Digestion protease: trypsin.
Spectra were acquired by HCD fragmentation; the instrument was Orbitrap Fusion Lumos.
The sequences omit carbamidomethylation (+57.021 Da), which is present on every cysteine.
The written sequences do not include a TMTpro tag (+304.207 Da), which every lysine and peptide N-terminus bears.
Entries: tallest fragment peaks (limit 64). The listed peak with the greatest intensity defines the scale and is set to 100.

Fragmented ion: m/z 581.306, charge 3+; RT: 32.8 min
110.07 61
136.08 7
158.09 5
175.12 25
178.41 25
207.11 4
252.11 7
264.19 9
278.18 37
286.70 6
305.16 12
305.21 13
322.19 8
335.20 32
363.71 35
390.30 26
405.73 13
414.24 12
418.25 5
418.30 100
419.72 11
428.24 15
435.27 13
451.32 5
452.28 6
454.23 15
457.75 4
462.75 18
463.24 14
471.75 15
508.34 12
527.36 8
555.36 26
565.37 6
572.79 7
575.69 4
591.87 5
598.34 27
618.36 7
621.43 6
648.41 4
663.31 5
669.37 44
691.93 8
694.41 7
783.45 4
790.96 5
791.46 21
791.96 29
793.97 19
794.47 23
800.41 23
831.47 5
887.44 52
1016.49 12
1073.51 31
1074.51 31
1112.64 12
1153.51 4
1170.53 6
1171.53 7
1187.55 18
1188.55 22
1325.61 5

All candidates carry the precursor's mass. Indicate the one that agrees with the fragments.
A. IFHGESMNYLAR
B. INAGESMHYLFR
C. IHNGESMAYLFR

C - IHNGESMAYLFR. Counting the matched b and y ions gives 3 for A, 6 for B and 18 for C.

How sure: 0.99
Marked peaks:
immonium H 110.07
immonium Y 136.08
y1-NH3+ 158.09
y1+ 175.12
internal HN 252.11
b2++ 278.18
y2-NH3+ 305.16
whole tag 305.21
y2+ 322.19
b3++ 335.20
b4++ 363.71
a1+ 390.30
y3-NH3+ 418.25
b1+ 418.30
b5-NH3++ 419.72
b5++ 428.24
y3+ 435.27
b6-H2O++ 462.75
b6-NH3++ 463.24
b6++ 471.75
a2+ 527.36
b2+ 555.36
b8++ 572.79
y4+ 598.34
y5+ 669.37
y6+ 800.41
y7+ 887.44
y8+ 1016.49
y9+ 1073.51
y9+ 13C 1074.51
y10-NH3+ 1170.53
y10-NH3+ 13C 1171.53
y10+ 1187.55
y10+ 13C 1188.55